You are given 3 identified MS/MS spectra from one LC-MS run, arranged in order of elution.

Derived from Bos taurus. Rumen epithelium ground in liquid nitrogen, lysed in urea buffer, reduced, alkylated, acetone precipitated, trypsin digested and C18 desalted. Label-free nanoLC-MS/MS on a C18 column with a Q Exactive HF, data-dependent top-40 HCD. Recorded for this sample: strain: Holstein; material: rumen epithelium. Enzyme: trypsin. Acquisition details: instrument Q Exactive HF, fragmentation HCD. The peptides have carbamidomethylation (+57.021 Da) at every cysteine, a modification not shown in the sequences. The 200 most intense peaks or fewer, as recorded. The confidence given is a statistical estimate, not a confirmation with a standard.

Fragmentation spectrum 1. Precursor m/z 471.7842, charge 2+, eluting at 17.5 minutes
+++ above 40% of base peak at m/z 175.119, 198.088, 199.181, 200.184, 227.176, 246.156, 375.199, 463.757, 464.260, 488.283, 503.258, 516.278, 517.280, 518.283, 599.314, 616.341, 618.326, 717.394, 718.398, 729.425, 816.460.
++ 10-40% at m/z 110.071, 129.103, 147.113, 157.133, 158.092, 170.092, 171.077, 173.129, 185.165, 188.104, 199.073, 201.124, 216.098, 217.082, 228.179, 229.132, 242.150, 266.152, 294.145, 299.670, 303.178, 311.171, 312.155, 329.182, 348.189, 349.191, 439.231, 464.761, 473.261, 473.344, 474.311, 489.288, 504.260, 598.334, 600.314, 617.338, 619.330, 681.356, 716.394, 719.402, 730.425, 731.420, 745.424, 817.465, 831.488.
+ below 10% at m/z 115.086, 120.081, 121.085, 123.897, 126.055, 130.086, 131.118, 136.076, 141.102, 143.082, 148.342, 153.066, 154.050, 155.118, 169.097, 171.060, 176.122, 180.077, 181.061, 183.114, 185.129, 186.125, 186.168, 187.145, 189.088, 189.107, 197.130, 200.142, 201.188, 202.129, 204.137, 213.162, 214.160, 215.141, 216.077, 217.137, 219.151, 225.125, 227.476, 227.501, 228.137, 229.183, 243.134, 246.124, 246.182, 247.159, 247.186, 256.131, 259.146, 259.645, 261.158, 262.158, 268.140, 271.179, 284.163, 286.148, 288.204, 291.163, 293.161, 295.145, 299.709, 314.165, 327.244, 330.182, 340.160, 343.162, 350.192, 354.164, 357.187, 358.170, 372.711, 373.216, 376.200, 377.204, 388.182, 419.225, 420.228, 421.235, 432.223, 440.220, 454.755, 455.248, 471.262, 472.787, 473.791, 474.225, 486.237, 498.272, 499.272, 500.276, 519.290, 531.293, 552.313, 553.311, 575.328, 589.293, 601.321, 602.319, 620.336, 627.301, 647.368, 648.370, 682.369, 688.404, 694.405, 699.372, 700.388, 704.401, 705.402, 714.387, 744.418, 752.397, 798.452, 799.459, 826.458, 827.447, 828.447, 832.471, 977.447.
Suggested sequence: LLVTPASGGK (confidence 99%)
Precursor error: -0.8 ppm
Cleavages seen: 7 of 9
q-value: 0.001
Fragment annotation:
ion	m/z
a2+	199.18
y7-H2O+	599.31
b2+	227.18
y6+	516.28
y7-H2O+ 13C	600.31
y1-H2O+	129.10
y4+	348.19
y1+	147.11
y8+	716.39
y8-NH3+	699.37
y3+	261.16
y2+	204.14
y2-H2O+	186.13
y7-H2O+ 13C2	601.32
y6-H2O+	498.27
y5+	419.23
y1-NH3+	130.09
y7-H2O+ 13C3	602.32

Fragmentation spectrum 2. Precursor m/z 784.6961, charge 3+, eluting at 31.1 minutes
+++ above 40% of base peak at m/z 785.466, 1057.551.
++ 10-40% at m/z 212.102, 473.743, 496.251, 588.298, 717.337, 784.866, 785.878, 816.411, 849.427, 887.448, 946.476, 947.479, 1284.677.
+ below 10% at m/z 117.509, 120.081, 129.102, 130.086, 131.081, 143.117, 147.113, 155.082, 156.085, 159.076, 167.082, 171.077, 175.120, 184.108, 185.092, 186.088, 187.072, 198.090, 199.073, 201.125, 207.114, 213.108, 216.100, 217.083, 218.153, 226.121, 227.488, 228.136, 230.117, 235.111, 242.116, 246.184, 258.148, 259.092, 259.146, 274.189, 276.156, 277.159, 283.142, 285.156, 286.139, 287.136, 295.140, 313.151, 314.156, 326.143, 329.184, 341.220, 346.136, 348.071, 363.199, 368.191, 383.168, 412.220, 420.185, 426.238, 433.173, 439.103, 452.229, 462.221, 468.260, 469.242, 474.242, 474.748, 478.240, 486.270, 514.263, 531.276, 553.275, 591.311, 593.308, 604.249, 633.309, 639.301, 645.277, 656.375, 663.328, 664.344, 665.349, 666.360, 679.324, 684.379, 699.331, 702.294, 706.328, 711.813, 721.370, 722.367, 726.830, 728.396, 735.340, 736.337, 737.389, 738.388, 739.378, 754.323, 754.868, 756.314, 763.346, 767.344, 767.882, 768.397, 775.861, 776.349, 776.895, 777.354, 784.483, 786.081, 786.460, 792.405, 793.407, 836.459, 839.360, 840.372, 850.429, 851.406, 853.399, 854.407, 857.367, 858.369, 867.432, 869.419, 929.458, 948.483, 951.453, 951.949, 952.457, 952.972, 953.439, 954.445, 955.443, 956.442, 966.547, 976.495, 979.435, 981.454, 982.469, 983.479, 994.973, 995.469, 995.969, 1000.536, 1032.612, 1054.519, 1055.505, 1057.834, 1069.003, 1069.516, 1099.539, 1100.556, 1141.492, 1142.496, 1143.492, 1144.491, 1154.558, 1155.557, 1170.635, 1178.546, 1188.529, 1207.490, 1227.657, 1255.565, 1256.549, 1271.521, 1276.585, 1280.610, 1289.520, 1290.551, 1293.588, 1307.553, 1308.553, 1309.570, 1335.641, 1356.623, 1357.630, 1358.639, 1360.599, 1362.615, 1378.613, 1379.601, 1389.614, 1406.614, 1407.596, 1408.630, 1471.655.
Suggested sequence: ESFSPEDREETVPGAGAMVTSR (confidence 90%)
Precursor error: -1.5 ppm
Cleavages seen: 12 of 21
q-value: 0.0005
Fragment annotation:
ion	m/z
y10+	946.48
y10++	473.74
y10+ 13C	947.48
y9+	849.43
y7+	721.37
y10++ 13C	474.24
y18++	951.45
y18++ 13C2	952.46
y18++ 13C	951.95
a12+	1378.61
Imm-F	120.08
y1+	175.12
b11-H2O+	1289.52
y9+ 13C	850.43
y8+	792.41
y10+ 13C2	948.48
b12+	1406.61
y19++ 13C	995.47
b11+	1307.55
PGA internal	226.12
y19++	994.97
b11+ 13C	1308.55
y7+ 13C	722.37
y5+	593.31
GAG internal	186.09
y10++ 13C2	474.75
y6+	664.34
b2-H2O+	199.07
b3-H2O+	346.14
b2+	217.08
b4-H2O+	433.17
y8+ 13C	793.41
y19++ 13C2	995.97
y6+ 13C	665.35
y3+	363.20
PEDREE internal	756.31
PGAG internal	283.14
y10-NH3+	929.46
b11-H2O++	645.28
Further peaks fit a co-eluting peptide: GEVQTVTFDTDEVK (2+, m/z 784.38): y1+ 147.11, b2+ 187.07, b3+ 286.14, y6+ 706.33, y7+ 853.40, y8+ 954.45, y10+ 1154.56

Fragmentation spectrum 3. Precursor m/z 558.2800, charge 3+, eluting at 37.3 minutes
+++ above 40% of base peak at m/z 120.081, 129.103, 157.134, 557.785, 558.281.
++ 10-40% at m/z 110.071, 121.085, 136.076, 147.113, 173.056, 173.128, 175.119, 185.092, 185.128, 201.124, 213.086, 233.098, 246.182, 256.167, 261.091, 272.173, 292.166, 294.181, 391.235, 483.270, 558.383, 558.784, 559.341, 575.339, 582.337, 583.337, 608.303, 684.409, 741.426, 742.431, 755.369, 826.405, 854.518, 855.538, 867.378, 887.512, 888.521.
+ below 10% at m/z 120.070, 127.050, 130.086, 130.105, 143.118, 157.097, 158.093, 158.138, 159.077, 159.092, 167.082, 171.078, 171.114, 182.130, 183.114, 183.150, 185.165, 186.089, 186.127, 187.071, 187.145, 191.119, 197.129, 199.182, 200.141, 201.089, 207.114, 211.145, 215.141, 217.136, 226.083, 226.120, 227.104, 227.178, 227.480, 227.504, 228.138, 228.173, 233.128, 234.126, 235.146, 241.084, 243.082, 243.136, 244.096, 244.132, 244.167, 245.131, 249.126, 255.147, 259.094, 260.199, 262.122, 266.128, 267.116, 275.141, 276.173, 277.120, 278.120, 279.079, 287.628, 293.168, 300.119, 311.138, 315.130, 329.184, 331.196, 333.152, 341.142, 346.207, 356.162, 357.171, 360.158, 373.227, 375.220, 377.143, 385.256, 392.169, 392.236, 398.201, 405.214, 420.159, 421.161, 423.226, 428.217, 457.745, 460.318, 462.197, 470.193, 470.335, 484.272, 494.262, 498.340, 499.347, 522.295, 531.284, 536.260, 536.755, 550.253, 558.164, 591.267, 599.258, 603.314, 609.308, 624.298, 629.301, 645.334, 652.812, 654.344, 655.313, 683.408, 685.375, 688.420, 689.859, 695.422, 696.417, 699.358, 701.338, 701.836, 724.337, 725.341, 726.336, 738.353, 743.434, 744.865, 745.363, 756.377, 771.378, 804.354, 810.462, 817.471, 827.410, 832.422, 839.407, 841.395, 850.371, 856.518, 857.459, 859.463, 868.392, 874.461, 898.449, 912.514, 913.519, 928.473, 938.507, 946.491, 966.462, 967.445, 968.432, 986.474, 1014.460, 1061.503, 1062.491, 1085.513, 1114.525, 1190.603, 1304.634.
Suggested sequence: AISPDKDNFYFEVK (confidence 90%)
Precursor error: +2.2 ppm
Cleavages seen: 9 of 13
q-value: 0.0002
Fragment annotation:
ion	m/z
Imm-F	120.08
prec+++	558.28
a2+	157.13
y1-H2O+	129.10
y1+	147.11
Imm-Y	136.08
b2+	185.13
y2+	246.18
Imm-F 13C	121.09
y1-NH3+	130.09
y4+	522.30
y8+	1061.50
y12++ 13C	745.36
y11++	701.34
y12++	744.87
y6+	832.42
SPD internal	300.12
a3+	244.17
a2+ 13C	158.14
y3+	375.22
y10+	1304.63
y11++ 13C	701.84
b8+	841.40
y1-H2O+ 13C	130.11
y7-H2O+	928.47
y10++	652.81
SPDK internal	428.22
y2-H2O+	228.17